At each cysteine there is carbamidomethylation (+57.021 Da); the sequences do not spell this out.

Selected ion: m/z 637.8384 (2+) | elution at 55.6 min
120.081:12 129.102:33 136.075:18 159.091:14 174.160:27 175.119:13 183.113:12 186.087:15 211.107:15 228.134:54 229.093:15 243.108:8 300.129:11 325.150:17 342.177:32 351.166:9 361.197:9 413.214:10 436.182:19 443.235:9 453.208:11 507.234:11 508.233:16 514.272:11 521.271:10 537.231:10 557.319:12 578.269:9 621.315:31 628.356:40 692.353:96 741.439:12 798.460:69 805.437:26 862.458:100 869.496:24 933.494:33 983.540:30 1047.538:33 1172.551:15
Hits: {"LNNAGIALM[+15.9949]WR": "99%"}
Modifications: oxidation on M9
Formula: C56H91N17O15S
Calculated monoisotopic mass: 1273.6601 Da
Precursor mass error: +1.7 ppm
Bond coverage: 9 of 10
Stretches of unproven order: L1-N2
Ion assignments:
159.091: W immonium
175.119: y1+
186.087: int. NA
211.107: b2-NH3+
228.134: b2+
229.093: int. NN
243.108: int. NAG
300.129: int. NNA
325.150: b3-NH3+
342.177: b3+
361.197: y2+
413.214: b4+
453.208: b5-NH3+
508.233: y3+
557.319: y4-CH4SO+
621.315: y4+
628.356: y5-CH4SO+
692.353: y5+
741.439: y6-CH4SO+
798.460: y7-CH4SO+
805.437: y6+
862.458: y7+
869.496: y8-CH4SO+
933.494: y8+
983.540: y9-CH4SO+
1047.538: y9+

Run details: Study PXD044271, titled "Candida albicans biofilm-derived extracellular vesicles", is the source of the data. Sampled organism(s): Candida albicans. Proteomic identification of proteins carried by extracellular vesicles isolated from 48-h biofilms of Candida albicans, used to study the vesicles' roles in caspofungin tolerance, biofilm detachment and proteolytic activity. The deposited run covers vesicles from strain SC5314. Sample details: strain: SC5314; material: biofilm-derived extracellular vesicles; medium: RPMI 1640 with HEPES; time: 48 h biofilm growth. Proteins were digested with trypsin. Acquisition was done on Q Exactive HF.